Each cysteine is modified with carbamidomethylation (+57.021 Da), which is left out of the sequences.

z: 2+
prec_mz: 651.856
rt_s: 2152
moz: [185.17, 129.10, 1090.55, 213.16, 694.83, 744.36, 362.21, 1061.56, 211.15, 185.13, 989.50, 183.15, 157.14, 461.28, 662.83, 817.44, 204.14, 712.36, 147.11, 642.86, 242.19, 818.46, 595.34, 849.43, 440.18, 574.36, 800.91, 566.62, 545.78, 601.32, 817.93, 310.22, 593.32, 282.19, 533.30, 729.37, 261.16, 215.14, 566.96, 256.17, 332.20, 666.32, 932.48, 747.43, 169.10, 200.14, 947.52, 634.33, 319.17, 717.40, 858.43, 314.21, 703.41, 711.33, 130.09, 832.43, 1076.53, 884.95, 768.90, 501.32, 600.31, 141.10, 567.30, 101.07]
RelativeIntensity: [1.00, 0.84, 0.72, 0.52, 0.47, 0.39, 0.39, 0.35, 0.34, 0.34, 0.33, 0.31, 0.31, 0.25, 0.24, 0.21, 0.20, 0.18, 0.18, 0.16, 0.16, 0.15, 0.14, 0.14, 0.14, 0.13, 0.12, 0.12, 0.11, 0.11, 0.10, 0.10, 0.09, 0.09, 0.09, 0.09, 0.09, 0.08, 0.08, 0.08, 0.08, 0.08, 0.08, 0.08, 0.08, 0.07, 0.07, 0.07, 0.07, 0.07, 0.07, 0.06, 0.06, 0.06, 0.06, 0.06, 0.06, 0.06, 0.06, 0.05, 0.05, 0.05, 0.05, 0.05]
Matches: {"VLTGDNEIVSQK": "99%"}
Calculated monoisotopic mass: 1301.6827 Da
Intensity explained: 44%
Cleavages seen: 8 of 11
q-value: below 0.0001
Source protein: Magnesium-transporting ATPase, P-type 1 (mgtA, A0A5F0MDN8)
Neutral mass: 1301.697 Da
Peak labels: 101.07 (imm Q), 129.10 (y1-H2O), 130.09 (y1-NH3), 147.11 (y1), 185.17 (a2), 213.16 (b2), 314.21 (b3), 362.21 (y3), 461.28 (y4), 545.78 (y10++), 574.36 (y5), 593.32 (y11-H2O++), 642.86 (p-H2O++), 703.41 (y6), 711.33 (b7-H2O), 932.48 (y8), 989.50 (y9), 1090.55 (y10)
Probably mixed in: LKNEATITLDGK, charge 2, m/z 651.88; its peaks: 204.14 (y2), 242.19 (b2), 319.17 (y3), 533.30 (y5), 747.43 (y7), 947.52 (y9), 1061.56 (y10)

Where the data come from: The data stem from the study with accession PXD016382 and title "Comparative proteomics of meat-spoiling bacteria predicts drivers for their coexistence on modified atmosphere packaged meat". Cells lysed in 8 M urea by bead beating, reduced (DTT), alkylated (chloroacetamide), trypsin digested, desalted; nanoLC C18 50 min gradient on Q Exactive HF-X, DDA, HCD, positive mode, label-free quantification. Digested with trypsin. Spectra from Q Exactive HF-X, fragmentation method HCD.